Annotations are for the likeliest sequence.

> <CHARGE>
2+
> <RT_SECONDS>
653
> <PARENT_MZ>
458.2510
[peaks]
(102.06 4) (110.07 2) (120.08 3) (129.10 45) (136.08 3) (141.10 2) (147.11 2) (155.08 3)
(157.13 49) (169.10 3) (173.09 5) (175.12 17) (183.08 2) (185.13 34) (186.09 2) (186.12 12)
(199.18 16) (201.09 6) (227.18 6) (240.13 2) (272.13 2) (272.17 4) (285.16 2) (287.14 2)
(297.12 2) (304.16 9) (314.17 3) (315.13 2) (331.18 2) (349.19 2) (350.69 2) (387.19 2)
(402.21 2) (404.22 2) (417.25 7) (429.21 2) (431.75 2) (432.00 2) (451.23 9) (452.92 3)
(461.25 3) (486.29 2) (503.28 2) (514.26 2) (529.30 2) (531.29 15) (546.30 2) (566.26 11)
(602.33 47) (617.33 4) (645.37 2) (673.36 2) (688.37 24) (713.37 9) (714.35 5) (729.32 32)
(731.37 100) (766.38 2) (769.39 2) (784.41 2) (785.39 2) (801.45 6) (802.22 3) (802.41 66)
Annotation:
y1 +R	175.12
y2 +E	304.16
y3 +L	417.25
y4 +N	531.29
y5 +A	602.33
y6 +E	731.37
y7 +A	802.41
b2 +LA	185.13
b3 +E	314.17
y2-17	287.14
y4-17	514.26
y6-18	713.37
y7-17	785.39
a2	157.13
int. AE-28	173.09
int. AE-18	183.08
int. AN	186.09
int. AE	201.09
int. AEA	272.13
int. EAN-18	297.12
int. EAN	315.13
immonium E	102.06
Proposed peptides: {"LAEANLER": "almost certain"}
Mods: none | Explained intensity: 62% | Cleavages seen: 7 of 7 | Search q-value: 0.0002 | Protein match: Histidinol dehydrogenase (hisD, A0A8S0X6C4) | Organism: Acididesulfobacillus acetoxydans | Neutral mass: 914.487 Da
Another precursor seems to contribute: LLANVQEK, charge 2, m/z 457.77; its peaks: y1 147.11, b2 227.18, y4 503.28, y5 617.33, y6 688.37, y7 801.45

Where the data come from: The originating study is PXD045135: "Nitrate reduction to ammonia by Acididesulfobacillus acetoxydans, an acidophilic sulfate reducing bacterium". Sample source (organism): Acididesulfobacillus acetoxydans. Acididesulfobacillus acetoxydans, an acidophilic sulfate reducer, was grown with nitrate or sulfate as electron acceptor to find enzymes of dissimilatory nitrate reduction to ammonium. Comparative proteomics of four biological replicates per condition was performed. Sample conditions: strain: DSM 29876; material: cells; medium: anoxic basal medium with glycerol and yeast extract; time: mid-exponential phase; treatment: sulfate as electron acceptor (20 mM sulfate). The proteins underwent trypsin digestion. The instrument was Orbitrap Exploris 480, and the fragmentation method was HCD.